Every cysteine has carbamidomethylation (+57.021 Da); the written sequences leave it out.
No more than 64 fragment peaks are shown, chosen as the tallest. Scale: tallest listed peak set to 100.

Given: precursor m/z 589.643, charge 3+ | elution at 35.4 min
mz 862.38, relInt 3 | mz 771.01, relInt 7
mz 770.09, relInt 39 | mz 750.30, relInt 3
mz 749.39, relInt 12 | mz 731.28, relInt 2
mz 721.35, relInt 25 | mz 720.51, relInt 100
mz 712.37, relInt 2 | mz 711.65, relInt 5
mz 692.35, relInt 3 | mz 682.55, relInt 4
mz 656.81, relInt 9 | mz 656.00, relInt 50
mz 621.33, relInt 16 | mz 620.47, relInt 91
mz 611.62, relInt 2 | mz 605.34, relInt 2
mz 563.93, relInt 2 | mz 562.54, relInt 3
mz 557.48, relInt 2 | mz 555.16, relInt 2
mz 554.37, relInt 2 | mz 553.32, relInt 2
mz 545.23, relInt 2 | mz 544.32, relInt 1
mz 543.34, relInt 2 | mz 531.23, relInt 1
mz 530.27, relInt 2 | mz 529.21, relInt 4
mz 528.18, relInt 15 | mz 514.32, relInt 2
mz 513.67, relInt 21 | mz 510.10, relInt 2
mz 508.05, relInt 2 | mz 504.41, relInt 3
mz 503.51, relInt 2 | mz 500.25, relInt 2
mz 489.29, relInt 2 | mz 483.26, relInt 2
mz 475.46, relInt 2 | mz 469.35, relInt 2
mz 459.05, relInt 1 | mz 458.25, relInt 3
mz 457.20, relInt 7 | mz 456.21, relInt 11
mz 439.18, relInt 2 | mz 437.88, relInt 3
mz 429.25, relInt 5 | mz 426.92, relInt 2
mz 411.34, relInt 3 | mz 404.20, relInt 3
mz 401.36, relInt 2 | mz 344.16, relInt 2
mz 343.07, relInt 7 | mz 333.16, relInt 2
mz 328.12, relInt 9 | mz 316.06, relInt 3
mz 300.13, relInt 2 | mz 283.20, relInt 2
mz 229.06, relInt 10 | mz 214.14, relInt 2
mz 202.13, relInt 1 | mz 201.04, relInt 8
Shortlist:
1. DLVEAPARPASANAAASR | 99%
Modified residues: none
Molecular formula: C73H123N25O26
Monoisotopic mass: 1765.9071 Da
Intensity explained: 66%
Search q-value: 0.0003
Protein match: Flagellum targeting protein kharon1 (TCDM_03483, V5B3K7)
Residues: 349-366
Residues the ladder does not order: D1-L2, P6-S11, A12-A14, A15-R18
Peak identities: 201.04 -> a2, 229.06 -> b2, 300.13 -> a3, 328.12 -> b3, 404.20 -> y4, 513.67 -> y16+++, 528.18 -> b5, 529.21 -> b5 iso1, 554.37 -> b11++, 620.47 -> y13++, 656.00 -> y14++, 682.55 -> b14++, 720.51 -> y15++, 770.09 -> y16++

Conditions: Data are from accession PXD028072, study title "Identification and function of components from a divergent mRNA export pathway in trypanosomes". The sample was taken from Trypanosoma cruzi Dm28c. Sample details: strain: Dm28c; treatment: pull-down bait TcSub2. Enzymatic digestion was performed using trypsin. The mass spectrometer was LTQ Orbitrap XL ETD. Low-resolution MS/MS; allow 0.5 m/z on fragment masses.